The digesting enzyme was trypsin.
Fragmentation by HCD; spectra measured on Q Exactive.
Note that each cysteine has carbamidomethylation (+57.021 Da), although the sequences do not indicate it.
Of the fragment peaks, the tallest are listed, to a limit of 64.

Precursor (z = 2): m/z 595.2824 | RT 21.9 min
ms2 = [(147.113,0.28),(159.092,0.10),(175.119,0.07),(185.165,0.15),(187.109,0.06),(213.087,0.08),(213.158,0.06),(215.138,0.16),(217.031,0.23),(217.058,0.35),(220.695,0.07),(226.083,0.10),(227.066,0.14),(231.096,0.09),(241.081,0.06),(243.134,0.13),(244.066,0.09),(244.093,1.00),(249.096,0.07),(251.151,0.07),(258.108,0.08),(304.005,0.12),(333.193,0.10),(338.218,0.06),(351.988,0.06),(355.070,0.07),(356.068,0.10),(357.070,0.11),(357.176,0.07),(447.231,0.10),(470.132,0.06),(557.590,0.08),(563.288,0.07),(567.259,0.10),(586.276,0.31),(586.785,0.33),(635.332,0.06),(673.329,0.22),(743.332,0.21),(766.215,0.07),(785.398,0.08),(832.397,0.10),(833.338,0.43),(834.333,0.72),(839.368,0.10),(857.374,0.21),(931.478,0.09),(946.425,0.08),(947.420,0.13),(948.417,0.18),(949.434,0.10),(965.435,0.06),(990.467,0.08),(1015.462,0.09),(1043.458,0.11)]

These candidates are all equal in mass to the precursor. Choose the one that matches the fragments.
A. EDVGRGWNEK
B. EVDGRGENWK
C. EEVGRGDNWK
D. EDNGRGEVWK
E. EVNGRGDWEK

C - EEVGRGDNWK. In terms of matched b and y ions, the counts are 2 for A, 6 for B, 8 for C, 4 for D and 2 for E.

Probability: 0.99
Interpreted peaks: y1 at 147.113, imm. W at 159.092, a2 at 231.096, b2-18 at 241.081, y2 at 333.193, y3 at 447.231, precursor-18^2+ at 586.276, b7 at 743.332, y7 at 832.397, b8-18 at 839.368, b8 at 857.374, y8 at 931.478, a9 at 1015.462, b9 at 1043.458